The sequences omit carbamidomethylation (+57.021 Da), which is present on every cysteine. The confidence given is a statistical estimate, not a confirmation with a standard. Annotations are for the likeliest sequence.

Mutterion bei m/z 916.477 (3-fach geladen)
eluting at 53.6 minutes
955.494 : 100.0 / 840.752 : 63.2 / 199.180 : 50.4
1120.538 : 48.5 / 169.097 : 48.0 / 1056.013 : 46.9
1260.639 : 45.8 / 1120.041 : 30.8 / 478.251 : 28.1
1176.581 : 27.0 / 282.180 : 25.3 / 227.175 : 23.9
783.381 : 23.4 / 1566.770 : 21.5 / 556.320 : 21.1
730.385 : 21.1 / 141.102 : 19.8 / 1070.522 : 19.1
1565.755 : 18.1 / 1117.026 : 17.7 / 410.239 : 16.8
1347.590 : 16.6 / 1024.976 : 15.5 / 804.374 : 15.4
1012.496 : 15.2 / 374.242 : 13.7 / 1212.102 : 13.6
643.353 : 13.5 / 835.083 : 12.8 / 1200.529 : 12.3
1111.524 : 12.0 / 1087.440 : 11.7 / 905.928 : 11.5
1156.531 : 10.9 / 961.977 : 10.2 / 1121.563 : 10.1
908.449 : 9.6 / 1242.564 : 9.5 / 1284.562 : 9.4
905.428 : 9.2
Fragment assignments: 955.494 -> y9, 840.752 -> y23+++, 199.180 -> a2, 1120.538 -> y20++ iso1, 169.097 -> int. PA, 1056.013 -> y19++, 1260.639 -> y23++, 1120.041 -> y20++, 478.251 -> y9++, 1176.581 -> y21++, 282.180 -> int. LPA, 227.175 -> b2, 556.320 -> y5, 730.385 -> y7, 141.102 -> int. PA-CO, 1070.522 -> y10, 410.239 -> int. PALQ, 1012.496 -> y18++, 1212.102 -> y22++, 643.353 -> y6, 1111.524 -> y20-NH3++, 905.928 -> y16++ iso1, 961.977 -> y17++, 1242.564 -> y12, 905.428 -> y16++
Candidate peptides:
#1 LLPALQSTITRFYGDDPQSSPNLGR selected as M+1 (confidence 0.90)
Modifications: none | Molecular formula: C121H192N34O39 | Share of listed intensity explained: 77% | Bonds covered: 14 of 24 | From protein: Aldehyde dehydrogenase family 3 member B1 (ALDH3B1, P43353) | Position in protein: 260-284 | Taxon: Homo sapiens | Observed mass: 2746.409 Da (M+1 peak) | Order not fixed by the main ion series: T10-Y13, G14-D15, P17-Q18, P21-R25

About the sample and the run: Organism(s): Homo sapiens. Cleaved with trypsin. Acquired with HCD fragmentation.